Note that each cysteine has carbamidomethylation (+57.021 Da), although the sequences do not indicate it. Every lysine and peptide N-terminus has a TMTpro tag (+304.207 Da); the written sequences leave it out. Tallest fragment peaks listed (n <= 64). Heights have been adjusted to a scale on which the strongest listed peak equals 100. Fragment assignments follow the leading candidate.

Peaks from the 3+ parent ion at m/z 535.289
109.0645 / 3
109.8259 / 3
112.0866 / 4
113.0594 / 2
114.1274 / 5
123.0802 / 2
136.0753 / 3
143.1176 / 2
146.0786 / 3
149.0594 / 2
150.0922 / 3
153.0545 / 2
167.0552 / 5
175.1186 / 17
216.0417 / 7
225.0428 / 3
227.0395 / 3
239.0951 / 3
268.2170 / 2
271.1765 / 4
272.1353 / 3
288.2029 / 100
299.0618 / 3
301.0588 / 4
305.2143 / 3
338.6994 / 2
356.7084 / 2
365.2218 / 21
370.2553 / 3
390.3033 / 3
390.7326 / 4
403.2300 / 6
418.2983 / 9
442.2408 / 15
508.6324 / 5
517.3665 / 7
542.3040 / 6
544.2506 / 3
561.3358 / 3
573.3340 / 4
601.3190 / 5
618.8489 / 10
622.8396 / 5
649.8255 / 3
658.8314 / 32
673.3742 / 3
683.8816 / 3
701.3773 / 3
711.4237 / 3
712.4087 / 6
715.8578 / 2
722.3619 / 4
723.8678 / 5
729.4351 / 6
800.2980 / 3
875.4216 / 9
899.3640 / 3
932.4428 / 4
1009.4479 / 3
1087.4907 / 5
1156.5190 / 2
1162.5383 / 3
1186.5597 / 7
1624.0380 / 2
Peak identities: 112.0866 (imm. R-NH3), 136.0753 (imm. Y), 175.1186 (y1), 216.0417 (imm. Y(ph)), 271.1765 (y2-NH3), 272.1353 (int RD), 288.2029 (y2), 305.2143 (tag ion), 356.7084 (y6-NH3²⁺), 365.2218 (y6²⁺), 390.3033 (a1), 403.2300 (y3), 418.2983 (b1), 442.2408 (int DGIR), 517.3665 (b2), 542.3040 (y4-NH3), 544.2506 (y8²⁺), 601.3190 (b7²⁺), 649.8255 (b8-H2O²⁺), 658.8314 (b8²⁺), 711.4237 (y6-H2O), 712.4087 (y6-NH3), 729.4351 (y6), 875.4216 (b4), 932.4428 (b5), 1087.4907 (y8), 1186.5597 (y9)
Sequences that fit:
#1 LVY(ph)DGIRDIR - 99%
Mods: phosphorylation on Y3
Elemental formula: C62[13C]7H116N17[15N]2O22P
Theoretical neutral mass: 1602.8455 Da
Cleavages seen: 7 of 9
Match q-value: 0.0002
Species: Homo sapiens
Precursor neutral mass: 1602.845 Da
Residues the ladder does not order: Y3-D4, I6-R7

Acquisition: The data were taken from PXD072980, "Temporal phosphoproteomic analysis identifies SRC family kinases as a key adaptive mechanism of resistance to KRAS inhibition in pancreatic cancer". The sample material stems from Homo sapiens. Sample details: strain: SU.86.86; material: pancreatic cancer cells. Digestion protease: trypsin. Data were collected with HCD fragmentation on Orbitrap Exploris 480.